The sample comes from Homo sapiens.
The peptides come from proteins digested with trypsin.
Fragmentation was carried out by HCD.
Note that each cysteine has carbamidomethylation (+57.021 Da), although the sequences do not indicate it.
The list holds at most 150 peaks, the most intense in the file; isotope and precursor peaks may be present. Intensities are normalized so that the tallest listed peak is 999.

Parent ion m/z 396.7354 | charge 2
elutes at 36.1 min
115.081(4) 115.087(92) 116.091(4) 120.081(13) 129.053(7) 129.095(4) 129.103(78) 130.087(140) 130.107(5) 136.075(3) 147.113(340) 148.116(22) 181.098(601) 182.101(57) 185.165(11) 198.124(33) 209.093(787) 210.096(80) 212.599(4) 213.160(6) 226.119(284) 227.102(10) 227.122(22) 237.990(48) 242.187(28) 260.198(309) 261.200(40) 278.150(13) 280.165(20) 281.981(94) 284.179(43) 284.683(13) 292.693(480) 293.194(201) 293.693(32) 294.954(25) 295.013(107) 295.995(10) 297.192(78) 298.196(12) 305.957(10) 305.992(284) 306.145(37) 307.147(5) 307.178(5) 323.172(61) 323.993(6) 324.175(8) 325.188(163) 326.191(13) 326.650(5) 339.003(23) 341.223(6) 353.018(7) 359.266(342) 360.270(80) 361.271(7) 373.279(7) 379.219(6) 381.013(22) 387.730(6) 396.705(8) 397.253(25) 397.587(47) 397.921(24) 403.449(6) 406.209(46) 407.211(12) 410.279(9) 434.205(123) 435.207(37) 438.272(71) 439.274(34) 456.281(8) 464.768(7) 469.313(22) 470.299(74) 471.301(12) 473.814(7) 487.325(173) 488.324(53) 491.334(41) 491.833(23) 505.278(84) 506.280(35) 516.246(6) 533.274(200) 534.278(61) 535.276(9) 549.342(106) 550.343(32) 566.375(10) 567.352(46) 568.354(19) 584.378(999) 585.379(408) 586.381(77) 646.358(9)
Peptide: [Gln->pyro-Glu]-QPPQVLK
Confidence: very strong
Other possibilities: none
PTMs: cyclisation to pyroglutamate on the N-terminus | Calculated monoisotopic mass: 791.4541 Da | Precursor error: +2.7 ppm | Residues the ladder does not order: none
Annotation:
| m/z | ion |
|---|---|
| 147.11 | y1 |
| 260.20 | y2 |
| 359.27 | y3 |
| 487.33 | y4 |
| 584.38 | y5 |
| 292.69 | y5(2+) |
| 341.22 | y6(2+) |
| 209.09 | b2 |
| 306.15 | b3 |
| 434.21 | b4 |
| 533.27 | b5 |
| 646.36 | b6 |
| 129.10 | y1-H2O |
| 130.09 | y1-NH3 |
| 242.19 | y2-H2O |
| 469.31 | y4-H2O |
| 470.30 | y4-NH3 |
| 567.35 | y5-NH3 |
| 284.18 | y5-NH3(2+) |
| 516.25 | b5-NH3 |
| 181.10 | a2 |
| 278.15 | a3 |
| 406.21 | a4 |
| 505.28 | a5 |
| 387.73 | p-H2O(2+) |
| 185.17 | int. VL-CO |
| 198.12 | int. PQ-CO |
| 213.16 | int. VL |
| 226.12 | int. PQ |
| 323.17 | int. PPQ |
| 325.19 | int. PQV |
| 438.27 | int. PQVL |
| 130.11 | y1-H2O iso1 |
| 148.12 | y1 iso1 |
| 182.10 | a2 iso1 |
| 210.10 | b2 iso1 |
| 227.12 | int. PQ iso1 |
| 261.20 | y2 iso1 |
| 284.68 | y5-NH3(2+) iso1 |
| 293.19 | y5(2+) iso1 |
| 293.69 | y5(2+) iso2 |
| 307.15 | b3 iso1 |
| 324.18 | int. PPQ iso1 |
| 326.19 | int. PQV iso1 |
| 360.27 | y3 iso1 |
| 361.27 | y3 iso2 |
| 407.21 | a4 iso1 |
| 435.21 | b4 iso1 |
| 439.27 | int. PQVL iso1 |
| 471.30 | y4-NH3 iso1 |
| 488.32 | y4 iso1 |
| 506.28 | a5 iso1 |
| 534.28 | b5 iso1 |
| 568.35 | y5-NH3 iso1 |
| 585.38 | y5 iso1 |
| 586.38 | y5 iso2 |